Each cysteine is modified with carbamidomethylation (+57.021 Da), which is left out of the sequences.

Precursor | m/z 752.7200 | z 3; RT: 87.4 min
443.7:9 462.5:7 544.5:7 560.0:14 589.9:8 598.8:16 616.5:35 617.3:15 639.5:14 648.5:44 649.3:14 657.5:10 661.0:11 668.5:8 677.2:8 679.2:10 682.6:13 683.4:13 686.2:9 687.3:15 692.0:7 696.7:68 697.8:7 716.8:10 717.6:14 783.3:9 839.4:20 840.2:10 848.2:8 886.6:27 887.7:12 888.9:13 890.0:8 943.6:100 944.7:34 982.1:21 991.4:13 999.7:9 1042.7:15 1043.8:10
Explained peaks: y4 = 462.5, y8 = 886.6, y9 = 943.6, y10 = 1042.7, y21++ = 999.7, b8 = 668.5, b15++ = 657.5, b16++ = 686.2, y5-NH3 = 544.5, b15-H2O++ = 648.5, b16-H2O++ = 677.2, y8 M+1 = 887.7, y9 M+1 = 944.7, y10 M+1 = 1043.8
Assignment: NGSPVAAAATTATTVGPEVVAESR
Match confidence: high
PTMs: none
Monoisotopic mass: 2255.1394 Da
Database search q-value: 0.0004
Source protein: Ig mu chain C region (P01875)
Measured neutral mass: 2255.138 Da
Stretches of unproven order: N1-S3, P4-A8, A9-T14, P17-V20, A21-R24

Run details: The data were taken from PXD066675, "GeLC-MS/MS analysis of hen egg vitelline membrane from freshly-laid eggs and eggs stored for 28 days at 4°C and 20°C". The sample material stems from Gallus gallus. The study asks how the proteome of the hen egg vitelline membrane changes during 28 days of egg storage at 4 °C and at 20 °C. Membranes from freshly laid eggs and from stored eggs were pooled (six pools of four eggs per condition) and analysed by label-free GeLC-MS/MS in technical triplicate. Sample conditions: strain: Lohmann Tradition laying hens; material: egg vitelline membrane; time: 0 days (freshly laid); treatment: none (freshly laid). The proteins were cleaved with trypsin. Which instrument? LTQ Orbitrap Velos. Fragment m/z values are accurate only to about 0.5.